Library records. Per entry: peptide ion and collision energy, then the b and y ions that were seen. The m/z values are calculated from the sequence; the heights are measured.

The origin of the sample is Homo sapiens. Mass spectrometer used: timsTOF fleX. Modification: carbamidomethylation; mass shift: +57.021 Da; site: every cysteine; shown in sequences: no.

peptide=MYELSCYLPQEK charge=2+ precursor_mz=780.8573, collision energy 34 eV
<peaks>
424.154  1.000 b3
501.267  0.970 y4
537.238  0.657 b4
614.351  0.849 y5
624.270  0.596 b5
777.414  0.465 y6
784.300  0.444 b6
937.445  0.636 y7
947.364  0.364 b7
1024.477  0.646 y8
1060.448  0.616 b8
1137.561  0.565 y9
1266.604  0.414 y10
1285.559  0.858 b10
</peaks>

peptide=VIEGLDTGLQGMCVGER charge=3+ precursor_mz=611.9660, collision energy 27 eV
<peaks>
304.162  0.141 y2
342.202  0.353 b3
361.183  0.506 y3
404.676  0.600 y7++
460.251  0.400 y4
468.705  0.323 y8++
512.308  0.235 b5
525.247  0.583 y9++
604.282  0.347 y11++
620.282  0.594 y5
627.335  0.718 b6
718.337  0.247 y13++
728.383  0.141 b7
751.323  0.312 y6
785.404  0.282 b8
808.344  1.000 y7
867.911  0.376 y16++
898.488  0.529 b9
936.403  0.229 y8
1026.547  0.306 b10
1049.487  0.118 y9
1083.568  0.265 b11
1106.508  0.247 y10
1322.583  0.135 y12
</peaks>

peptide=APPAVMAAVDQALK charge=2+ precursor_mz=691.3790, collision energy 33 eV
<peaks>
331.234  0.211 y3
337.187  0.488 b4
436.255  0.145 b5
459.293  0.283 y4
567.296  0.428 b6
574.320  0.084 y5
638.333  0.319 b7
673.388  0.139 y6
709.370  0.078 b8
744.425  0.060 y7
815.462  0.361 y8
946.503  1.000 y9
1045.571  0.385 y10
1116.608  0.301 y11
1122.561  0.277 b12
1213.661  0.217 y12
</peaks>

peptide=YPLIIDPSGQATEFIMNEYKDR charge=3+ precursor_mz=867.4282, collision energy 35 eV
<peaks>
487.292  0.459 b4
715.403  0.388 b6
758.859  0.518 y12++
824.390  0.494 y6
943.441  0.541 y16++
955.430  0.365 y7
1000.955  1.000 y17++
1057.497  0.659 y18++
1114.039  0.118 y19++
1170.581  0.670 y20++
1215.583  0.518 y9
1344.625  0.553 y10
</peaks>

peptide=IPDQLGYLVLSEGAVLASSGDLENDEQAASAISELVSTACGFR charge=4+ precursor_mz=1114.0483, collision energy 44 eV
<peaks>
539.240  1.000 y4
567.314  0.922 b5
610.277  0.677 y5
711.324  0.523 y6
798.356  0.922 y7
900.483  0.477 b8
1010.509  0.138 y9
1226.583  0.323 y11
1270.582  0.753 y24++
1314.098  0.769 y25++
1357.614  0.707 y26++
1393.133  0.400 y27++
</peaks>

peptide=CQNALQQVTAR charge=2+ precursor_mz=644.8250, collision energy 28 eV
<peaks>
246.156  0.976 y2
289.096  0.708 b2
347.204  0.171 y3
403.139  0.512 b3
446.272  0.720 y4
474.177  0.415 b4
574.331  0.915 y5
587.261  0.671 b5
702.389  1.000 y6
715.319  0.671 b6
815.473  0.281 y7
843.378  0.561 b7
886.510  0.293 y8
942.446  0.232 b8
1000.553  0.110 y9
1128.612  0.219 y10
</peaks>

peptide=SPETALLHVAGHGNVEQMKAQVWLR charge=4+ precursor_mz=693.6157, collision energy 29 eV
<peaks>
450.774  0.884 y7++
701.409  0.391 y5
772.446  0.870 y6
779.912  1.000 y13++
848.441  0.797 y14++
900.541  0.898 y7
1000.505  0.797 b19++
1143.618  0.681 y20++
</peaks>

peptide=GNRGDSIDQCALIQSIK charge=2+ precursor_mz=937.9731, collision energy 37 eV
<peaks>
475.287  0.327 y4
500.221  0.290 b5
588.372  0.710 y5
815.364  0.103 b8
943.423  1.000 b9
1060.582  0.280 y9
1174.491  0.084 b11
</peaks>

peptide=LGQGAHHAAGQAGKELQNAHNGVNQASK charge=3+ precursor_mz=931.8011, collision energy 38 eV
<peaks>
564.289  0.179 b6
817.416  0.284 y8
847.932  0.463 y16++
883.451  0.806 y17++
954.475  0.731 y9
1025.512  0.567 y10
1074.526  1.000 b22++
1124.060  0.836 b23++
1267.614  0.672 y12
</peaks>